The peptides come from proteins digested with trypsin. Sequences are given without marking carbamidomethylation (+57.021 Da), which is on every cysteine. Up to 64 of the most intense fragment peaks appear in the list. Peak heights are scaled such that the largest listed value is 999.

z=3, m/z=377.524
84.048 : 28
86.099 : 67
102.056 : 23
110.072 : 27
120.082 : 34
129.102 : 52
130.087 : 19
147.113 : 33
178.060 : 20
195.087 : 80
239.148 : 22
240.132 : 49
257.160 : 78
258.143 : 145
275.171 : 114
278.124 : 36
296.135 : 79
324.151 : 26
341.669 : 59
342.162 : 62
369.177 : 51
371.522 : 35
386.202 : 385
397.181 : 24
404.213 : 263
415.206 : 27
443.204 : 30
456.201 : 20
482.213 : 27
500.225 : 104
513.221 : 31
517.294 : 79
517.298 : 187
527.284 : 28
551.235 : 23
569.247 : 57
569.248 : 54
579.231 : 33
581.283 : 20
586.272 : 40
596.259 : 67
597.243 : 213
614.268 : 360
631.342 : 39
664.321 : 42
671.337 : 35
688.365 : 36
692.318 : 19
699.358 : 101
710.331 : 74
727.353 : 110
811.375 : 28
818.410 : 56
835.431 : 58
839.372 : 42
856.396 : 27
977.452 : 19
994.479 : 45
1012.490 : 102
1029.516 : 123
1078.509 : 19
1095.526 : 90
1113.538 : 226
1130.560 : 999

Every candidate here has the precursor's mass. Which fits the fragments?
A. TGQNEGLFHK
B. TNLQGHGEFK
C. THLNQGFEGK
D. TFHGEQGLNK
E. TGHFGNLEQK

TGHFGNLEQK, listed as E.

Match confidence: secure, 99%
Labelled peaks: 1130.560 is precursor, 386.202 is y3-H2O, 614.268 is b6, 404.213 is y3, 597.243 is b6-NH3, 517.298 is y4, 258.143 is y2-NH3, 1029.516 is y9, 275.171 is y2, 727.353 is b7, 500.225 is b5, 1012.490 is y9-NH3, 699.358 is a7, 195.087 is GH internal, 296.135 is b3, 257.160 is y2-H2O, 710.331 is b7-NH3, 596.259 is b6-H2O, 835.431 is y7, 818.410 is y7-NH3, 129.102 is y1-H2O, 839.372 is b8-NH3, 586.272 is a6, 631.342 is y5, 278.124 is b3-H2O, 688.365 is y6, 371.522 is precursor-H2O+++, 671.337 is y6-NH3, 120.082 is imm F, 147.113 is y1, 443.204 is b4, 856.396 is b8, 110.072 is imm H, 415.206 is a4, 482.213 is b5-H2O, 102.056 is imm E, 456.201 is HFGN internal, 130.087 is y1-NH3